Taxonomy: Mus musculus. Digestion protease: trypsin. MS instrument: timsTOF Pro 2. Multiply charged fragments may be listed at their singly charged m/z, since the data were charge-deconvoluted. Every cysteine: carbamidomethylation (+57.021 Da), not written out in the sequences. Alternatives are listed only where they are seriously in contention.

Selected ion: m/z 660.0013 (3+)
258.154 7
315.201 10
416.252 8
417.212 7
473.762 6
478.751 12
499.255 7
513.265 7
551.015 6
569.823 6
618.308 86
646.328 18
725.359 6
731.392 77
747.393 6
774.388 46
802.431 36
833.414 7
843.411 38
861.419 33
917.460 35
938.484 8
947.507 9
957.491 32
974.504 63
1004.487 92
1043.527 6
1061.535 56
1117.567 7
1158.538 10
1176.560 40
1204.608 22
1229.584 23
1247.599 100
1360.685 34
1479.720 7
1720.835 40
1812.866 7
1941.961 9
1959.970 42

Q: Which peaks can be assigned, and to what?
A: {"315.201": "y3 +PAK", "416.252": "y4 +T", "618.308": "y6 +SD", "731.392": "y7 +L", "802.431": "y8 +A", "917.460": "y9 +D", "1004.487": "y10 +S", "1117.567": "y11 +L", "1204.608": "y12 +S", "1479.720": "y14 +FQ", "1720.835": "y17 +PGS", "258.154": "b2 +TR", "499.255": "b5 +PGS", "646.328": "b6 +F", "774.388": "b7 +Q", "861.419": "b8 +S", "974.504": "b9 +L", "1061.535": "b10 +S", "1176.560": "b11 +D", "1247.599": "b12 +A", "1360.685": "b13 +L", "513.265": "y5-H2O", "843.411": "b8-H2O", "478.751": "b9-H2O++", "1043.527": "b10-H2O", "1229.584": "b12-H2O"}

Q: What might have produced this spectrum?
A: TRPGSFQSLSDALSDTPAK [very high]

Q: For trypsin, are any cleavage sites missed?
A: Count: 0.

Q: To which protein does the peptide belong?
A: Spermatogenesis-defective protein 39 homolog (Vipas39, Q8BGQ1), residues 115 to 133.